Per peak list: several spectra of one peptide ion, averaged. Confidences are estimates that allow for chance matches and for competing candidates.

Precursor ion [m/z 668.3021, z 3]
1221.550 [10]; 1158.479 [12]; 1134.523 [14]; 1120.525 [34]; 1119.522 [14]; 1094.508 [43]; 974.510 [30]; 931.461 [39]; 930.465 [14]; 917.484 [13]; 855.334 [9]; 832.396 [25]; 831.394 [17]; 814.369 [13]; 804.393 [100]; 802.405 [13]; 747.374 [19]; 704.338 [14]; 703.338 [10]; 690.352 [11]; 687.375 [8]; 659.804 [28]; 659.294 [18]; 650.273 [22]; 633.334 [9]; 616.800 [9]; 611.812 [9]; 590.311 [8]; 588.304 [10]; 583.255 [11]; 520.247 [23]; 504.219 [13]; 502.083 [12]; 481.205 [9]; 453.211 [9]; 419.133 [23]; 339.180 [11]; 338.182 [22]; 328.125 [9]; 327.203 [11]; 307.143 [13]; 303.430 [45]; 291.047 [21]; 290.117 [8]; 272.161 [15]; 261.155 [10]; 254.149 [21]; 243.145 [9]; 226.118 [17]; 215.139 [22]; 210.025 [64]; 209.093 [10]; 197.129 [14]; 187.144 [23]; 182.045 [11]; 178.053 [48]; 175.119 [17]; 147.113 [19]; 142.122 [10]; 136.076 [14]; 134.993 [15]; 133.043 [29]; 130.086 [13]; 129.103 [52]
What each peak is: 175.119 [y1 +R]; 520.247 [y6]; 633.334 [y7 +I]; 690.352 [y8 +G]; 747.374 [y9 +G]; 804.393 [y10 +G]; 917.484 [y11 +I]; 974.510 [y12 +G]; 1134.523 [y13 +C(cam)]; 1221.550 [y14 +S]; 133.043 [imm(C(cam))]
Proposed peptides:
#1 TSSSSM(ox)KGSC(cam)GIGGGIGGGSSR - 90%
Theoretical neutral mass: 2001.8844 Da | Intensity explained: 22% | Bond coverage: 10 of 21 | Stretches of unproven order: T1-G8, G17-S21

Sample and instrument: Sample species: Escherichia coli. Method used for fragmentation: HCD.